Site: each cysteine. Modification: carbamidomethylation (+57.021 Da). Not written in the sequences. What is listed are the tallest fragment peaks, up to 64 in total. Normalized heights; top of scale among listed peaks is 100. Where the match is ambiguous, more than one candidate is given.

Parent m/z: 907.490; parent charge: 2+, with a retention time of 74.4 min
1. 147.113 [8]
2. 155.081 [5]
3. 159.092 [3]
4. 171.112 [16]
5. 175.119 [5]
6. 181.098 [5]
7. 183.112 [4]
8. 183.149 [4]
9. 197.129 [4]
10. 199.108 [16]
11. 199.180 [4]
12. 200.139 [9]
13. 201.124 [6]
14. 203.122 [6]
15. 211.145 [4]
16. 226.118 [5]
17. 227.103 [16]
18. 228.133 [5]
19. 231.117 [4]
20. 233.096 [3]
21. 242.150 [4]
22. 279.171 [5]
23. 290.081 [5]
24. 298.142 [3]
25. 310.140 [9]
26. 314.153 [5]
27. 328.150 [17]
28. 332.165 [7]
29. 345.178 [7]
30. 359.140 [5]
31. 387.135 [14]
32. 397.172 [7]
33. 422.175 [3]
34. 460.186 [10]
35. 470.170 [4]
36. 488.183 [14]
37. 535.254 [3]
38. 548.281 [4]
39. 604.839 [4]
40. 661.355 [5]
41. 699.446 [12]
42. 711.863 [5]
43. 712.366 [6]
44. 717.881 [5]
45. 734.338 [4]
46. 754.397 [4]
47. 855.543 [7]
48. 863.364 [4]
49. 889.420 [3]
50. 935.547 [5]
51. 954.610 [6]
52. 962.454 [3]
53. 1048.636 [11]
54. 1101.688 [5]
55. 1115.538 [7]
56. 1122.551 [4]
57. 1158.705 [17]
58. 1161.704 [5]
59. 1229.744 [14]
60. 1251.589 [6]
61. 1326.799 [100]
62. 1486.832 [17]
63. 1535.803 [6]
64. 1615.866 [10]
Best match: TPECPAGFVRPPLIIF
Confidence in the match: very strong, 99%
Chemical formula: C86H132N20O21S; Monoisotopic mass: 1812.9597 Da; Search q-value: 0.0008; Protein: Autotaxin (ENPP2, A0A6J2B3C0); Species: Zalophus californianus; Neutral mass: 1812.965 Da; Residues whose order the peaks leave open: T1-P2, P11-L13, I15-F16
Fragment annotation:
  1326.799 y12
  328.150 b3
  1158.705 y10
  1486.832 y13
  171.112 a2
  199.108 b2
  227.103 PE internal
  1229.744 y11
  387.135 PEC internal
  488.183 b4
  699.446 y6
  1615.866 y14
  460.186 a4
  310.140 b3-H2O
  1115.538 b10
  855.543 y7
  954.610 y8
  712.366 b13++ 13C
  1535.803 b14
  1101.688 y9
  290.081 EC internal
  711.863 b13++
  279.171 y2
  226.118 PAG internal
  181.098 b2-H2O
  211.145 PL internal
  470.170 b4-H2O
  183.149 PL-CO internal

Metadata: The specimen is from Zalophus californianus. Proteins were proteolysed with trypsin. The mass spectrometer used for acquisition was Orbitrap Fusion Lumos.